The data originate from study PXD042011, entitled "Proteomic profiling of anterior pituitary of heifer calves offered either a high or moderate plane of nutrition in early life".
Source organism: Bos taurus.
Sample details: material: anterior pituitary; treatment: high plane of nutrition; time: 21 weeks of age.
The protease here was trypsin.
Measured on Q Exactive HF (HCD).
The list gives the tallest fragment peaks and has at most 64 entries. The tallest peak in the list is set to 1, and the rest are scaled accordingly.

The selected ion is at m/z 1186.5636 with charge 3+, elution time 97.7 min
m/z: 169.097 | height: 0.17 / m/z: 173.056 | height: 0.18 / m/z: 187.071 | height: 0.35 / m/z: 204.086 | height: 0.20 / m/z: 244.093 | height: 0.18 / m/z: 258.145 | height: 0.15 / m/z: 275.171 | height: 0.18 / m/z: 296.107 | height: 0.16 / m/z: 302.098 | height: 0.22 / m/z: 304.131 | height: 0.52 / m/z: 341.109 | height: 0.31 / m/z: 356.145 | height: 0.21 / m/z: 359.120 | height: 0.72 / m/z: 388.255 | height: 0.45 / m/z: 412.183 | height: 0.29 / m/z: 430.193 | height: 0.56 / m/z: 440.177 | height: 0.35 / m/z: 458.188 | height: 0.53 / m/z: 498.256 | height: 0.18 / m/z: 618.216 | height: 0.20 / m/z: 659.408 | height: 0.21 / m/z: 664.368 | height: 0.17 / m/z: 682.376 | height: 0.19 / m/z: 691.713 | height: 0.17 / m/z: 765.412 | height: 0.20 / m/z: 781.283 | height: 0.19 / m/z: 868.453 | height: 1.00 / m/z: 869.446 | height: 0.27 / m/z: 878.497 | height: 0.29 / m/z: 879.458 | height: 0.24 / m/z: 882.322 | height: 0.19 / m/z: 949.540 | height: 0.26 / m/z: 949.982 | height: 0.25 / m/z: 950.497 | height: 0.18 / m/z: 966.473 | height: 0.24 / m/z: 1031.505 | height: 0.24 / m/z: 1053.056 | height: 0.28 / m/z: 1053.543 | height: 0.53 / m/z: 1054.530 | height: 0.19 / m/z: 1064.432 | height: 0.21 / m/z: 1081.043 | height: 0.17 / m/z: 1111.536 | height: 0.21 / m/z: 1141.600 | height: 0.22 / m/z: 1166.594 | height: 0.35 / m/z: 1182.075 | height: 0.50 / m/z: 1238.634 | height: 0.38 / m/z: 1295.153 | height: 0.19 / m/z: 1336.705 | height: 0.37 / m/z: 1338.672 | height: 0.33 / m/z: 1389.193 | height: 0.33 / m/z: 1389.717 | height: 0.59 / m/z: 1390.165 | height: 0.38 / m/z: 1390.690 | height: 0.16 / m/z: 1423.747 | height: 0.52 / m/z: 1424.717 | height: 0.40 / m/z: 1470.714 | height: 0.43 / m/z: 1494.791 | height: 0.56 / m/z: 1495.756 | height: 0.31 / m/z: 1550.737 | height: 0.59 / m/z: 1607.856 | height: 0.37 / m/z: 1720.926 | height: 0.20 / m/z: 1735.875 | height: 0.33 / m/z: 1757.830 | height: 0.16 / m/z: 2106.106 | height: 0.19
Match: DGEGVC[+57.0215]YTSLISDVYYPPREDATYFTGILQK 0.99
Modifications: carbamidomethylation on C6; Formula: C160H237N37O53S; Mass error: -0.5 ppm; Backbone bonds with an ion: 17 of 30; Protein match: Reticulon (RTN1, E1BP30); Neutral mass: 3556.669 Da
Labelled peaks: 173.056 b(2); 187.071 int GE; 244.093 int GEG; 258.145 y(2)-NH3; 275.171 y(2); 302.098 b(3); 341.109 b(4)-H2O; 359.120 b(4); 388.255 y(3); 412.183 int TYF; 430.193 a(5); 440.177 b(5)-H2O; 458.188 b(5); 618.216 b(6); 659.408 y(6); 781.283 b(7); 868.453 y(15) 2+; 882.322 b(8); 949.982 y(16) 2+; 1031.505 y(17) 2+; 1053.543 y(9)-NH3; 1064.432 b(10)-H2O; 1081.043 y(18) 2+; 1182.075 y(20) 2+; 1238.634 y(21) 2+; 1295.153 y(22) 2+; 1338.672 y(23) 2+; 1389.193 y(24) 2+; 1470.714 y(25) 2+; 1550.737 y(26) 2+; 1735.875 y(15)